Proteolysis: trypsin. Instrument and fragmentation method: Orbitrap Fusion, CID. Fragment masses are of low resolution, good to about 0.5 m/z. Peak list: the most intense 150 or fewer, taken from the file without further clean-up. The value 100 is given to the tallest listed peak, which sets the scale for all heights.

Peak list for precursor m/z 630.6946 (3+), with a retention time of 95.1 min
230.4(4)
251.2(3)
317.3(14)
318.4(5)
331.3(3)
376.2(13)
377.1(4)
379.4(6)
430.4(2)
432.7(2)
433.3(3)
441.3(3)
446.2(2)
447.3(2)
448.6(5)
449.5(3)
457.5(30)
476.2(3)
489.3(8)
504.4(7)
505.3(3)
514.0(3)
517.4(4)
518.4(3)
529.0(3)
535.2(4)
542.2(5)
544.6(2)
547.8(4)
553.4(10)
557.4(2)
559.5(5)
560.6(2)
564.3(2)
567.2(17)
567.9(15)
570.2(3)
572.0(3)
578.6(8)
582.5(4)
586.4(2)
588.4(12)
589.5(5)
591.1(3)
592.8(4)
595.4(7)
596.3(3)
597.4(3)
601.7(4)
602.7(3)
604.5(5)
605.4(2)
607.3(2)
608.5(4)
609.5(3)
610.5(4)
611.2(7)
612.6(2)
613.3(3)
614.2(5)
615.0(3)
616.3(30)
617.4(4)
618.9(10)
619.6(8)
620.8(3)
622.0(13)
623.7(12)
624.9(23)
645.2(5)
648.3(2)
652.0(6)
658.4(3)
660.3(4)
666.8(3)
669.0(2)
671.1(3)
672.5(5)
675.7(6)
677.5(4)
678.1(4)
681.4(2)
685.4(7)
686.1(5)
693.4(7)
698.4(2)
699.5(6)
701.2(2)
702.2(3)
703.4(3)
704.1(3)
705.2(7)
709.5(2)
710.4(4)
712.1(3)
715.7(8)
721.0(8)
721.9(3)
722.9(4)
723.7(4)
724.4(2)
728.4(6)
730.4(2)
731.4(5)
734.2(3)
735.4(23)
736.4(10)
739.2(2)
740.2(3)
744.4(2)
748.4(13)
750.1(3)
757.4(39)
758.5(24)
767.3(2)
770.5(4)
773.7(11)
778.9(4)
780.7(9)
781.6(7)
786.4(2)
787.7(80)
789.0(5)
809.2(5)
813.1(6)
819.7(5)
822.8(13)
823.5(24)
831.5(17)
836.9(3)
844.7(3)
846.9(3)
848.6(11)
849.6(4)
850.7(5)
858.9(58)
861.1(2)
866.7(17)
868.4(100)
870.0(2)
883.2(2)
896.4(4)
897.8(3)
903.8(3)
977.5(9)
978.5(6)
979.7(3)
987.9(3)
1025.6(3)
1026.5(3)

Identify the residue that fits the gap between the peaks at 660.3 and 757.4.
Delta = 97.1; match: proline (P) (residue mass 97.1).

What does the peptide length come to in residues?
15 residues.

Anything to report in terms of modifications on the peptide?
Yes, report a TMT 6/10/11-plex tag on the N-terminus.

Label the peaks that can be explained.
317.3,y3
331.3,b1
457.5,y8++
489.3,a3 or b7++
517.4,b3
567.2,b8++
588.4,b4
589.5,b4 13C
616.3,b9++
624.9,precursor-H2O+++
660.3,y6
735.4,b5
736.4,b5 13C
757.4,y7
758.5,y7 13C
780.7,y14++
787.7,b12++
848.6,b6
849.6,b6 13C
858.9,b14++
977.5,b7
978.5,b7 13C

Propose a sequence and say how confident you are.
(+229.16)-TVSAFLERPTLEAAR [99%]

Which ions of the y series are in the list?
y3, y6, y7, y8 and y14.

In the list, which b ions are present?
b1, b3, b4, b5, b6, b7, b8, b9, b12 and b14.

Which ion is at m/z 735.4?
The peak at m/z 735.4 belongs to b5, i.e. the first 5 residues (TVSAF), charge 1+.

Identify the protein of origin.
Narbonolide/10-deoxymethynolide synthase PikA1 (PAPYR_8948, A0ABQ8U9J5), residues 7790 to 7804.